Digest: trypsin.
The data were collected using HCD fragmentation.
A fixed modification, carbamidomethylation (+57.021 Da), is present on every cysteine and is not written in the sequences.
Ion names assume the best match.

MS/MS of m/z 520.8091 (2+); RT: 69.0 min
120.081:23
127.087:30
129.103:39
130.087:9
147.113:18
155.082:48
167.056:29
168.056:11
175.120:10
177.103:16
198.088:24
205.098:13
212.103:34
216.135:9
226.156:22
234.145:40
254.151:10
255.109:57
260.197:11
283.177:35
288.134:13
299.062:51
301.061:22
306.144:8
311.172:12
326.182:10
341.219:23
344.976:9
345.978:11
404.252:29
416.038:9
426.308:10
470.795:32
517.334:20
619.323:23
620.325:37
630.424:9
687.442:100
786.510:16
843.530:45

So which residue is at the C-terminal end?
K = lysine.

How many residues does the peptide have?
Its length is 11 residues.

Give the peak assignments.
147.113 y1+, 234.145 y2+, 404.252 y4+, 517.334 y5+, 630.424 y6+, 687.442 y7+, 786.510 y8+, 843.530 y9+, 470.795 y10++, 198.088 b2+, 255.109 b3+, 129.103 y1-H2O+, 130.087 y1-NH3+, 216.135 y2-H2O+, 127.087 PG-CO internal, 155.082 PG internal, 254.151 PGV internal, 311.172 PGVG internal, 341.219 GLLG internal

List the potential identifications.
[+43.0058]-GPGVGLLGISK
Probability: 99%

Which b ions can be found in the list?
b2 and b3.

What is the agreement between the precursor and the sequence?
theoretical_mz=520.8086; error=+1.0 ppm.